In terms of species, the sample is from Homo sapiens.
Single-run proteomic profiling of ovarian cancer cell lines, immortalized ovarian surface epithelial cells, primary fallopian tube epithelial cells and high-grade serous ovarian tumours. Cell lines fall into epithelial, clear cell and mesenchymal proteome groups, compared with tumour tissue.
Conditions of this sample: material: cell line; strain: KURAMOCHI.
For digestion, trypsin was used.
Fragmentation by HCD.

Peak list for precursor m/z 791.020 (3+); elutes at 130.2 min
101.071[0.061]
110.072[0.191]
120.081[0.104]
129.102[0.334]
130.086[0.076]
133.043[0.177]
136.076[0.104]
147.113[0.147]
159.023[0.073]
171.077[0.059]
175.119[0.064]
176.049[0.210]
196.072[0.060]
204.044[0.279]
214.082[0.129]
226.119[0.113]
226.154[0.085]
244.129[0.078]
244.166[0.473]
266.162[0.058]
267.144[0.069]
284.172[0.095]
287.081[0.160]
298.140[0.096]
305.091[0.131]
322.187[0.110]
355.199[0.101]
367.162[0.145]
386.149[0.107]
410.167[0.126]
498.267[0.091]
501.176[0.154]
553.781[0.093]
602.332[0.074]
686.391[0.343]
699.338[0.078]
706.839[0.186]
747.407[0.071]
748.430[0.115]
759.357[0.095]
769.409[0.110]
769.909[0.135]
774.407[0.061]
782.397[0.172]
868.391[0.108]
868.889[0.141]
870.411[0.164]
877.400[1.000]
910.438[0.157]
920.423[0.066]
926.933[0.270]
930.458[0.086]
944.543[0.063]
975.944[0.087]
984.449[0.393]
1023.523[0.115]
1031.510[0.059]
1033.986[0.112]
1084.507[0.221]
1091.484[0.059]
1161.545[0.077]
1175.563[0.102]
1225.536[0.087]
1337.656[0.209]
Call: (+43.01)-C(+57.02)TVDVPEDLREAC(+57.02)ANENAHK
How sure: good
Mods: carbamylation on the N-terminus, carbamidomethylation on C1 and carbamidomethylation on C13
Molecular formula: C94H151N31O37S2
Calculated mass: 2370.0329 Da
Share of listed intensity explained: 49%
Bond coverage: 8 of 19
Observed mass: 2370.038 Da
Order not shown by the fragments: P6-D8, L9-A18
Fragment matches: 110.072 is H immonium; 129.102 is y1-H2O; 130.086 is y1-NH3; 133.043 is C(cam) immonium; 147.113 is y1; 176.049 is a1; 204.044 is b1; 266.162 is y2-H2O; 267.144 is y2-NH3; 284.172 is y2; 287.081 is b2-H2O; 305.091 is b2; 386.149 is b3-H2O; 501.176 is b4-H2O; 706.839 is y12²⁺; 868.391 is y15-H2O²⁺; 868.889 is y15-NH3²⁺; 877.400 is y15²⁺; 926.933 is y16²⁺; 984.449 is y17²⁺; 1033.986 is y18²⁺; 1084.507 is y19²⁺
Probable co-eluting peptide: LGQERDPGGITAGSTDEPPMLTK [z=3] - 686.391 is y6; 699.338 is b6; 910.438 is b9; 930.458 is y8; 1023.523 is b10; 1031.510 is y9; 1175.563 is y11